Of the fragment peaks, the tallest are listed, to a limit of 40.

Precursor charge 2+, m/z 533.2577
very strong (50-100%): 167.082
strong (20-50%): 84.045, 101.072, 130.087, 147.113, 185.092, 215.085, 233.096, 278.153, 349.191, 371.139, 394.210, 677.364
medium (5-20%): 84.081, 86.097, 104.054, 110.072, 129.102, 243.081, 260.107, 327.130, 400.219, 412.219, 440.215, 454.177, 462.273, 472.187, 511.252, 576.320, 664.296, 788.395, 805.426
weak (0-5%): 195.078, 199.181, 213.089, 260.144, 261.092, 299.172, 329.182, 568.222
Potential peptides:
1. EMQTNIAMK 99%
Theoretical neutral mass: 1064.4995 Da | Mass error: +1.3 ppm | Intensity explained: 68% | From protein: Large ribosomal subunit assembly factor BipA (bipA, O25225)
Interpreted peaks: 84.045 -> E-H2O immonium, 84.081 -> K-NH3 immonium, 86.097 -> L/I immonium, 101.072 -> Q immonium, 104.054 -> M immonium, 129.102 -> y1-H2O, 130.087 -> y1-NH3, 147.113 -> y1, 233.096 -> a2, 243.081 -> b2-H2O, 260.107 -> internal MQ, 260.144 -> y2-H2O, 261.092 -> b2, 278.153 -> y2, 299.172 -> internal NIA, 329.182 -> internal TNI, 349.191 -> y3, 371.139 -> b3-H2O, 394.210 -> y7-H2O^2+, 400.219 -> internal TNIA, 462.273 -> y4, 472.187 -> b4-H2O, 576.320 -> y5, 677.364 -> y6, 788.395 -> y7-NH3, 805.426 -> y7

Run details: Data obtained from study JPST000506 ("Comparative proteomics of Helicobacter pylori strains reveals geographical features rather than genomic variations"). Sample details: organism: Helicobacter pylori. Digested with trypsin.